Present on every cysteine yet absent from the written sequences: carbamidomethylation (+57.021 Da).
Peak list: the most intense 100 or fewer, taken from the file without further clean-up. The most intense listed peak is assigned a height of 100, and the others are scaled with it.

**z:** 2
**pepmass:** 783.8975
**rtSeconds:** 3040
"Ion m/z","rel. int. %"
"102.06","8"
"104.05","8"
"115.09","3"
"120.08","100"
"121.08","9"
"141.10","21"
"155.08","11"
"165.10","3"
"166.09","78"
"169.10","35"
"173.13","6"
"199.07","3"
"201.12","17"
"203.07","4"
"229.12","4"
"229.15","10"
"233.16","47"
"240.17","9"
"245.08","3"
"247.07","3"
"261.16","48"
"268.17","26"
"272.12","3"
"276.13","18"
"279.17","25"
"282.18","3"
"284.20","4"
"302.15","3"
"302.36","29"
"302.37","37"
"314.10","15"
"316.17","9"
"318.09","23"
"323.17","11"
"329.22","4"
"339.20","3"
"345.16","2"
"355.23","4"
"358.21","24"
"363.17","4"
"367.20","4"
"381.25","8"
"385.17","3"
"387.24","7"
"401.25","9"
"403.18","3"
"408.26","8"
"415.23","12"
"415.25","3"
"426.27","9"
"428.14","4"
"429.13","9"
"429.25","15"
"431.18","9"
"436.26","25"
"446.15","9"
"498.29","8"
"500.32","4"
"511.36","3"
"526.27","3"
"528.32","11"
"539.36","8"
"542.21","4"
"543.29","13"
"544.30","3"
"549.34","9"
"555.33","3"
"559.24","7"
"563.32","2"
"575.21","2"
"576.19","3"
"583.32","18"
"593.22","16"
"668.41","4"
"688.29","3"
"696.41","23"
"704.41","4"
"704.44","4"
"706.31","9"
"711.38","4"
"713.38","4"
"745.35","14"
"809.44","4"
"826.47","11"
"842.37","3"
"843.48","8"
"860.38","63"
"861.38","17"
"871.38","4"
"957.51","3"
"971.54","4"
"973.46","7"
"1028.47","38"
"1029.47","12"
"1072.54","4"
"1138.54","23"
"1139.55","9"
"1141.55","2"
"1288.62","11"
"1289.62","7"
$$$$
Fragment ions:
  102.06 imm(E)
  104.05 imm(M)
  120.08 imm(F)
  121.08 imm(F)+i
  166.09 y1
  261.16 y2-H2O
  272.12 b3
  279.17 y2
  367.20 b4-H2O
  498.29 b5
  713.38 b7
  809.44 b8-NH3
  826.47 b8
  957.51 b9
  1072.54 b10
  1288.62 b12
  1289.62 b12+i
Proposed peptides: {"SPSIITNIMDESLF": 0.90}
Molecular formula: C69H111N15O24S
Error: +10.0 ppm
Matched intensity: 27%
Precursor neutral mass: 1565.780 Da
Cleavage: one end was not made by the enzyme
Residues the ladder does not order: S1-S3, T6-N7, E11-S12

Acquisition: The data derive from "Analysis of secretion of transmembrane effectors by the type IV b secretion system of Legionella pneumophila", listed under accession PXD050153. The material is from Legionella pneumophila. The sample was digested using trypsin. MS/MS on Q Exactive, fragmentation by HCD.